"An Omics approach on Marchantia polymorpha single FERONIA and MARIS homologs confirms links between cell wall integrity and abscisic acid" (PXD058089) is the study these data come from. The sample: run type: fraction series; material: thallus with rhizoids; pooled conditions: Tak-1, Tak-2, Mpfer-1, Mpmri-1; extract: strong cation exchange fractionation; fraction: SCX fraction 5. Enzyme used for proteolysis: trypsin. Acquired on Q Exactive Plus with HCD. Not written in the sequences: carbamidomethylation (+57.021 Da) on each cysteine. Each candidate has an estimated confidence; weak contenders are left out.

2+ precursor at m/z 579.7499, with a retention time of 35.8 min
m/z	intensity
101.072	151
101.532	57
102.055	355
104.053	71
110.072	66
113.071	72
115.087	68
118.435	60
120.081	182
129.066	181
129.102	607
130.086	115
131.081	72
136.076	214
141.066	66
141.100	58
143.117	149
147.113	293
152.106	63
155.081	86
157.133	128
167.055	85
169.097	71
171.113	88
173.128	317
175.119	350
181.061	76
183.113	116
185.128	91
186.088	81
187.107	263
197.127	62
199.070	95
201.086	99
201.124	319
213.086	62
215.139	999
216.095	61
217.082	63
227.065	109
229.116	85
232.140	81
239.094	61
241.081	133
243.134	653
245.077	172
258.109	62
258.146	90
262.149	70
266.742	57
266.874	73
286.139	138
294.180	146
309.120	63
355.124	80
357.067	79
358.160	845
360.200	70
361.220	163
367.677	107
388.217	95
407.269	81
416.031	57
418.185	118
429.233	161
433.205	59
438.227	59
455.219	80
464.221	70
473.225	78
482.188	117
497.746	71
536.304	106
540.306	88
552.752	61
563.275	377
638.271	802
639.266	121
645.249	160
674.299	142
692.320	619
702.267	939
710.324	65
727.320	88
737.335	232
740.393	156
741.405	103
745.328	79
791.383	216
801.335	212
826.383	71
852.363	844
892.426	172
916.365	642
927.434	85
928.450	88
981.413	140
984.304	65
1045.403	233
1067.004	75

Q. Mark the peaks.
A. y(1) +R at 175.119, y(3) +CM[+15.9949] at 482.188, y(4) +Y at 645.249, y(5) +G at 702.267, y(6) +V at 801.335, y(7) +D at 916.365, y(8) +E at 1045.403, b(2) +LE at 243.134, b(3) +D at 358.160, y(3)-CH4SO at 418.185, y(5)-CH4SO at 638.271, y(6)-CH4SO at 737.335, y(7)-CH4SO at 852.363, y(8)-CH4SO at 981.413, a(2) at 215.139, immonium E at 102.055, immonium M at 104.053, immonium Y at 136.076

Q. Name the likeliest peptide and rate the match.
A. {"LEDVGYCM[+15.9949]R": 0.99}

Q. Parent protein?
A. Ig-like domain-containing protein (MARPO_0023s0068, A0A2R6XCJ3), residues 1622 to 1630.